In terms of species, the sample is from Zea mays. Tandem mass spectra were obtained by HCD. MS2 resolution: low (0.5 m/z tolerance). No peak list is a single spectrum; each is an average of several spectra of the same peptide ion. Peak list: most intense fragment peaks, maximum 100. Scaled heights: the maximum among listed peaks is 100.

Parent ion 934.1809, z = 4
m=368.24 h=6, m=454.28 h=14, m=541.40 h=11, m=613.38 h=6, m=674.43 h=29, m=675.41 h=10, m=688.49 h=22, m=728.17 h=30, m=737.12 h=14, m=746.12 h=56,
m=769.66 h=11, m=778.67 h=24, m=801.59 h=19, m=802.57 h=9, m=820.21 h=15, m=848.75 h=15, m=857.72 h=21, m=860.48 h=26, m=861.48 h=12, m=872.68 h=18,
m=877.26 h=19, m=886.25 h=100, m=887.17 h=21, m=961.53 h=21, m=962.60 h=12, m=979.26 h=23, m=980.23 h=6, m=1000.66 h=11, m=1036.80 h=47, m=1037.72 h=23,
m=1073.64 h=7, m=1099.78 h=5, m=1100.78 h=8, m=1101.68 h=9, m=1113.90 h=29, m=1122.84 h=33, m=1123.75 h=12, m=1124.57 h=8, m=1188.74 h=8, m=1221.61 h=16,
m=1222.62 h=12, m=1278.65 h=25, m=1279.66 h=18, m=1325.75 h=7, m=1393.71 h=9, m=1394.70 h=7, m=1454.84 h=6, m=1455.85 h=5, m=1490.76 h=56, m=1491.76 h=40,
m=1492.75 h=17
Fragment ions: 454.28 y3 +C(+57.02)FK, 674.43 y5 +GY, 860.48 y6 +W, 961.53 y7 +T, 1221.61 y9 +PY, 1278.65 y10 +G, 1393.71 y11 +D, 1490.76 y12 +P, 746.12 y12^2+, 541.40 b5, 688.49 b6 +F, 801.59 b7 +L, 872.68 b8 +A, 1000.66 b9 +Q, 1101.68 b10 +T, 1188.74 b11 +S, 1325.75 b12 +H, 1454.84 b13 +E, 728.17 b13^2+, 778.67 b14^2+ +T, 857.72 b16^2+ +TG, 886.25 b17^2+ +G, 979.26 b18^2+ +W, 1036.80 b19^2+ +D, 1122.84 b21^2+ +TA, 848.75 b16-18^2+, 877.26 b17-18^2+, 1073.64 a10, 675.41 y5 isotope, 802.57 b7 isotope, 861.48 y6 isotope, 962.60 y7 isotope, 1222.62 y9 isotope, 1279.66 y10 isotope, 1394.70 y11 isotope, 1455.85 b13 isotope, 1491.76 y12 isotope
Sequence: RELAAFLAQTSHETTGGWDTAPDGPYTWGYC(+57.02)FK (prob. 0.99)
Modified residues: carbamidomethylation on C31; Formula: C169H237N43O52S; Calculated mass: 3732.6943 Da; Explained intensity: 82%; Bond coverage: 22 of 32; Order not shown by the fragments: R1-A5, T15-G16, T20-A21, P25-Y26, G29-Y30, C31-K33